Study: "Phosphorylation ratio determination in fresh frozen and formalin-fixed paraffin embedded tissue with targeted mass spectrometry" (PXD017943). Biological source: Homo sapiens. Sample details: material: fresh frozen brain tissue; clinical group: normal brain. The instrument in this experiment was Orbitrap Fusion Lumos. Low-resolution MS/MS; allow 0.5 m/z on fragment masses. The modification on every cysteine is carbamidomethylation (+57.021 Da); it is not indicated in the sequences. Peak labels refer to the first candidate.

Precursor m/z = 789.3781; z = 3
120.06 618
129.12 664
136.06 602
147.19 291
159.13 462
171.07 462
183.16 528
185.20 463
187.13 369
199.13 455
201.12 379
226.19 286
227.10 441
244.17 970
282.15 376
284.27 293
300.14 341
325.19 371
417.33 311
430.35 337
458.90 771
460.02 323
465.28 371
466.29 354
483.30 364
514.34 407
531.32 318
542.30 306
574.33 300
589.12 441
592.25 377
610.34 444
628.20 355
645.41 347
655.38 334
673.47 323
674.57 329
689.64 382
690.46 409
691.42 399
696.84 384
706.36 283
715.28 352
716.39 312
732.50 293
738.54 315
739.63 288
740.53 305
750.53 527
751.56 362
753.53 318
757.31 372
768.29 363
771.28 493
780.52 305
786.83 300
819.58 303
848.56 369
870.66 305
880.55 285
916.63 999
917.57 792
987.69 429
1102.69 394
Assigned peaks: nothing assigned
Potential peptides: unassigned